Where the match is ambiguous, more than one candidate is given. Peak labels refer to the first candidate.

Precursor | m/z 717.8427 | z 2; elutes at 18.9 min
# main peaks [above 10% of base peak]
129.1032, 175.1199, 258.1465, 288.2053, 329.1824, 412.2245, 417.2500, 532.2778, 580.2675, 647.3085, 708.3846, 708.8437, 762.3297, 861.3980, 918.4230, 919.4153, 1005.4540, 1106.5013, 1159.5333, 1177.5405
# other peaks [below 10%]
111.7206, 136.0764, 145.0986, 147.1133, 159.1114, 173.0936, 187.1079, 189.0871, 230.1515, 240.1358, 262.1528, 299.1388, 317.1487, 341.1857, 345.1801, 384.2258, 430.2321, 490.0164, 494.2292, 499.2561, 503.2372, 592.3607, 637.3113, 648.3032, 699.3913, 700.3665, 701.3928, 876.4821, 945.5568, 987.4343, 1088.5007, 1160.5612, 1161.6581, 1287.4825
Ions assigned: {"175.1199": "y1", "288.2053": "y2", "417.2500": "y3", "532.2778": "y4", "647.3085": "y5", "762.3297": "y6", "861.3980": "y7", "918.4230": "y8", "1005.4540": "y9", "503.2372": "y9++", "1106.5013": "y10", "1177.5405": "y11", "258.1465": "b3", "329.1824": "b4", "430.2321": "b5", "987.4343": "y9-H2O", "494.2292": "y9-H2O++", "1088.5007": "y10-H2O", "1159.5333": "y11-H2O", "580.2675": "y11-H2O++", "240.1358": "b3-H2O", "412.2245": "b5-H2O", "499.2561": "b6-H2O", "230.1515": "a3", "708.8437": "precursor-H2O++", "145.0986": "AT-CO internal", "173.0936": "AT internal", "189.0871": "TS internal", "317.1487": "ATSG internal", "345.1801": "TSGV internal"}
Possible identities:
1) SGIATSGVDDDELR | almost certain
Modifications: none
Chemical formula: C57H95N17O26
Explained intensity: 82%
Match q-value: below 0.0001
Neutral mass: 1433.671 Da
Residues the ladder does not order: S1-I3

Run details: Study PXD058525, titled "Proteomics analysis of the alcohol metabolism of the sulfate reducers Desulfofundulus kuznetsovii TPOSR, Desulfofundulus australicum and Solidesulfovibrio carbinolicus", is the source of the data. Recorded for this sample: material: cells; genotype: wild type; treatment: electron donor: ethanol; dose: 20 mM; medium: sulfate basal medium with cobalt and vitamin B12; time: mid-exponential phase. The digesting enzyme was trypsin. These are HCD spectra acquired on Orbitrap Exploris 480.